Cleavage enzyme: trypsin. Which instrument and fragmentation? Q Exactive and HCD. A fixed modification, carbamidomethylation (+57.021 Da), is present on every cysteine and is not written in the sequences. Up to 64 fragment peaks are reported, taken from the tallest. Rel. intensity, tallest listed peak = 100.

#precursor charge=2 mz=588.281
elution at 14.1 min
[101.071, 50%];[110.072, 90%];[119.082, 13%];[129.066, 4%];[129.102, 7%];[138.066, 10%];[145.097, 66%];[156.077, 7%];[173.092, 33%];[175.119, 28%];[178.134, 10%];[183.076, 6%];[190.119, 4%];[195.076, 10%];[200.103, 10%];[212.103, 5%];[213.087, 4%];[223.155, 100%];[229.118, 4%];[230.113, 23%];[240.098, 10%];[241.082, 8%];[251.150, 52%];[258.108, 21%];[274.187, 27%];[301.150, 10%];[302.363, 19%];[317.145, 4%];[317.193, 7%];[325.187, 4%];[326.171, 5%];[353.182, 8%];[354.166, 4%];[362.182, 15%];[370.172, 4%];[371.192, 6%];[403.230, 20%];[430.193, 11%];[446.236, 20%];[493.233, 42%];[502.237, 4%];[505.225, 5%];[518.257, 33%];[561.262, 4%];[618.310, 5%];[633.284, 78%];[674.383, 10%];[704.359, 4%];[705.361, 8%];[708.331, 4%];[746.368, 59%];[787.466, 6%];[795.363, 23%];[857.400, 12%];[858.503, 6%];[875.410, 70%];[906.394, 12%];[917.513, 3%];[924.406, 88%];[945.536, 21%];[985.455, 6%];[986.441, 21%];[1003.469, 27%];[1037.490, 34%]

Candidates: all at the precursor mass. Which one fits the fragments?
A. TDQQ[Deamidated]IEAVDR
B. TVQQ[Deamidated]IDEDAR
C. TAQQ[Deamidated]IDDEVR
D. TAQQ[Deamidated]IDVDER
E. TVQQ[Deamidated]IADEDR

Answer: C
Match counts for b and y ions: 1 for A, 1 for B, 13 for C, 11 for D and 1 for E.

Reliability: 99%
Annotation:
175.12  y1
274.19  y2
403.23  y3
518.26  y4
633.28  y5
317.15  y5++
746.37  y6
875.41  y7
1003.47  y8
502.24  y8++
173.09  b2
301.15  b3
430.19  b4
857.40  y7-H2O
985.46  y8-H2O
986.44  y8-NH3
493.23  y8-H2O++
145.10  a2
200.10  int. AQ
229.12  int. ID
230.11  int. QQ[Deamidated]-CO
258.11  int. QQ[Deamidated]
371.19  int. QQ[Deamidated]I
101.07  immonium Q